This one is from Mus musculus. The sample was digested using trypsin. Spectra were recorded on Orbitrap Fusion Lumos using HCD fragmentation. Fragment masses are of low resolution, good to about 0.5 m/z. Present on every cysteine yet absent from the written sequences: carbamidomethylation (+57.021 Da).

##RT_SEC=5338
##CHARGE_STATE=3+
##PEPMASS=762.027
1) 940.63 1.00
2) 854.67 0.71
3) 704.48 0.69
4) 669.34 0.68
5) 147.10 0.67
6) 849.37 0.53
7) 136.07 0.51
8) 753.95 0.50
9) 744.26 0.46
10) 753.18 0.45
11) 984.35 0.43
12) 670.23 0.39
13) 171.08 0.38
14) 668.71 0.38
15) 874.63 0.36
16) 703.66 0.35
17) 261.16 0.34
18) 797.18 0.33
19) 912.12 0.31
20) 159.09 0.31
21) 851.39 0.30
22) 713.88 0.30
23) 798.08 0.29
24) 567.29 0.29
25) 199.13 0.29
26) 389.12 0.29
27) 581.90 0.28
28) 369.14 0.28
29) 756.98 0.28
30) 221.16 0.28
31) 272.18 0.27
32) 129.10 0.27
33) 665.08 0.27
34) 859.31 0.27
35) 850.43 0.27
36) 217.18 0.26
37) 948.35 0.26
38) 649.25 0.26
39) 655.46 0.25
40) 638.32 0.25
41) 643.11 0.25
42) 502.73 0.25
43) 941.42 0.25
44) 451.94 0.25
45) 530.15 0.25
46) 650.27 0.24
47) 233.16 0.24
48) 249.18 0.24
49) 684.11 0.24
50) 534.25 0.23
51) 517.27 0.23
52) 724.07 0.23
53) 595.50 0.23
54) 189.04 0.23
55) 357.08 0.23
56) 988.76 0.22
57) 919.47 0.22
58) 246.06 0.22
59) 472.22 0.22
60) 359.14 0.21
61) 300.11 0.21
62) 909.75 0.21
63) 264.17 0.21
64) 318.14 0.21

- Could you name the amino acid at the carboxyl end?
  Residue: lysine (K).

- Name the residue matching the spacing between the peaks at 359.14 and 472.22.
  The residue matching the gap of 113.08 is leucine or isoleucine (L/I), residue mass 113.08.

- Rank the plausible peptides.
  - ESTSGDDSVMIECSAKDILVK [0.99]

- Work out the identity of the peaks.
    129.10 y1-H2O
  147.10 y1
  189.04 a2
  199.13 b2-H2O
  217.18 b2
  246.06 y2
  300.11 b3-H2O
  318.14 b3
  359.14 y3
  472.22 y4
  502.73 y13^3+
  517.27 y9^2+
  581.90 y10^2+
  638.32 y11^2+
  703.66 y12^2+
  753.18 y13^2+
  797.18 y14^2+
  849.37 b16^2+
  854.67 y15^2+
  912.12 y16^2+
  940.63 y17^2+
  984.35 y18^2+

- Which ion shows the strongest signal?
  What appears at m/z 940.63 is y17^2+, namely the last 17 residues (GDDSVMIECSAKDILVK), charge 2+.